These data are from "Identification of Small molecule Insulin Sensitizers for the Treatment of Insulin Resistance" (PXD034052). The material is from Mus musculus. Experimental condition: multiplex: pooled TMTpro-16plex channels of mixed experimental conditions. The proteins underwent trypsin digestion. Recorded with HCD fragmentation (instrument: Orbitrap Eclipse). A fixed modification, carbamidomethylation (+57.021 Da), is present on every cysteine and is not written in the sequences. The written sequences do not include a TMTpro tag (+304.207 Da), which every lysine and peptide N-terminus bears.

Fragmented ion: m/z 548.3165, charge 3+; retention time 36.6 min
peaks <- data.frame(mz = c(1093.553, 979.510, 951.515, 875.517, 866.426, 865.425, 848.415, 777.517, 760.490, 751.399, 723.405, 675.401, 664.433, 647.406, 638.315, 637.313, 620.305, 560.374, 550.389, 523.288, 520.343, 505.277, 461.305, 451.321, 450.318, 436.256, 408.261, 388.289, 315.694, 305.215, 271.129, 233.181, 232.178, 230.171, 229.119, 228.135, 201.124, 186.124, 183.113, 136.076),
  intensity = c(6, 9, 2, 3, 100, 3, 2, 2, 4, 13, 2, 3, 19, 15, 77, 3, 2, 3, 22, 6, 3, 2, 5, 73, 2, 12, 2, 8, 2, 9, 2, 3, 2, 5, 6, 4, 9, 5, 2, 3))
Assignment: MSDIDLNVK - very strong
Mods: only the fixed ones | Molecular formula: C59[13C]14H125N13[15N]4O22S | Cleavages seen: 8 of 8 | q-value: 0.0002 | Protein match: AHNAK nucleoprotein (Ahnak, E9Q616) | Cleavage: one end was not made by the enzyme
Fragment annotation: 866.426 b5, 638.315 b3, 451.321 y1, 550.389 y2, 664.433 y3, 647.406 y3-NH3, 751.399 b4, 436.256 b1, 305.215 cleaved tag, 201.124 internal DI-CO, 979.510 b6, 523.288 b2, 1093.553 b7, 229.119 internal DI, 760.490 y4-NH3, 228.135 internal LN, 875.517 y5-NH3, 723.405 a4, 620.305 b3-H2O, 848.415 b5-H2O, 408.261 a1, 777.517 y4, 951.515 a6, 505.277 b2-H2O